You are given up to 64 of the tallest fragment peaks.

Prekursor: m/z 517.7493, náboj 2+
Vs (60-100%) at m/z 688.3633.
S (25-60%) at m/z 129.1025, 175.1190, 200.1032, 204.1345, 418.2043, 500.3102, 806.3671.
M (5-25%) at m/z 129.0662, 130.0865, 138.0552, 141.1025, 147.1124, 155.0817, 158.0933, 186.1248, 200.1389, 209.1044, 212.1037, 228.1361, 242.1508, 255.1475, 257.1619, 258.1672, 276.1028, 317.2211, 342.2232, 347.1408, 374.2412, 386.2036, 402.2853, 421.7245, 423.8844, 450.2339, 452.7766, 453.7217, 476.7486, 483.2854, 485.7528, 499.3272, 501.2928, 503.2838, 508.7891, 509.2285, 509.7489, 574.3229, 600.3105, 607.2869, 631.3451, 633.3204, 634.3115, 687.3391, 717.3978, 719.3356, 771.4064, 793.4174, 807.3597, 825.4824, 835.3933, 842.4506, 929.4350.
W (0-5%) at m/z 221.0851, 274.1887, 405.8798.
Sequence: AGAM(ox)GGAEGIGK
Estimated confidence: almost certain, 99%
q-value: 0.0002
Order not shown by the fragments: A1-G2
Ions assigned:
m/z 147.11: y(1)
m/z 204.13: y(2)
m/z 317.22: y(3)
m/z 374.24: y(4)
m/z 503.28: y(5)
m/z 574.32: y(6)
m/z 631.35: y(7)
m/z 688.36: y(8)
m/z 835.39: y(9)
m/z 418.20: y(9)²⁺
m/z 453.72: y(10)²⁺
m/z 129.07: b(2)
m/z 200.10: b(3)
m/z 347.14: b(4)
m/z 129.10: y(1)-H2O
m/z 130.09: y(1)-NH3
m/z 186.12: y(2)-H2O
m/z 771.41: y(9)-CH4SO
m/z 386.20: y(9)-CH4SO²⁺
m/z 421.72: y(10)-CH4SO²⁺
m/z 485.75: p-CH4SO²⁺
m/z 228.14: int GIG
m/z 276.10: int GAM(ox)

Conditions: The protease here was trypsin. MS instrument: LTQ Orbitrap Elite | fragmentation: HCD.